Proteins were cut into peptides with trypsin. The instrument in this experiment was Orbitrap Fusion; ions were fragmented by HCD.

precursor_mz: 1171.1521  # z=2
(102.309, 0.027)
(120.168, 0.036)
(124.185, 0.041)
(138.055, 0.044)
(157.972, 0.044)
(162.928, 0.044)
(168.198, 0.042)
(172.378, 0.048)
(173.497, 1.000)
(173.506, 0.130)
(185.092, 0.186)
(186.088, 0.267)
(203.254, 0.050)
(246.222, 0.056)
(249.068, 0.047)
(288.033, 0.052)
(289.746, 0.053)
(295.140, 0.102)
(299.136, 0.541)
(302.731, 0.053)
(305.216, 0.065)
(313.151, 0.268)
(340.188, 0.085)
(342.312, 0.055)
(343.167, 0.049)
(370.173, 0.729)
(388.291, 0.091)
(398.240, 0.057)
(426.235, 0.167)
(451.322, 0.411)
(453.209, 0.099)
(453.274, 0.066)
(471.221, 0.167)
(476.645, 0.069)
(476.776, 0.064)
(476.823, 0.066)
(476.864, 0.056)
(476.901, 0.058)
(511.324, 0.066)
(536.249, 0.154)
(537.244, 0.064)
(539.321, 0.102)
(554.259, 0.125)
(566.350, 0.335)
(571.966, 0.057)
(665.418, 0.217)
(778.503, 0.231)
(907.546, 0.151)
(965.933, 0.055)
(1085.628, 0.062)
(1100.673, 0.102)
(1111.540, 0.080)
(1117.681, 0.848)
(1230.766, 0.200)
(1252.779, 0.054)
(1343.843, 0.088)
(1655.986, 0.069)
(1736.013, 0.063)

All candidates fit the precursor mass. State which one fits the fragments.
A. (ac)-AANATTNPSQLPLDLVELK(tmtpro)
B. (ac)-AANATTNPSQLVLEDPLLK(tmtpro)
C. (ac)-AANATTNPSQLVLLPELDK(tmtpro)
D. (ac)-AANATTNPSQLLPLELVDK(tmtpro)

(ac)-AANATTNPSQLLPLELVDK(tmtpro) (D).

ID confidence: 0.99
Ion assignments: b2+ at 185.092, AN internal at 186.088, TNP-H2O internal at 295.140, b3+ at 299.136, intact tag at 305.216, TNP internal at 313.151, PLE internal at 340.188, b4+ at 370.173, PSQL internal at 426.235, y1+ at 451.322, b5-H2O+ at 453.209, LPLE internal at 453.274, b5+ at 471.221, PSQLL internal at 539.321, b6-H2O+ at 554.259, y2+ at 566.350, y3+ at 665.418, y4+ at 778.503, y5+ at 907.546, b11+ at 1111.540, y7+ at 1117.681, y8+ at 1230.766, y9+ at 1343.843, y12+ at 1655.986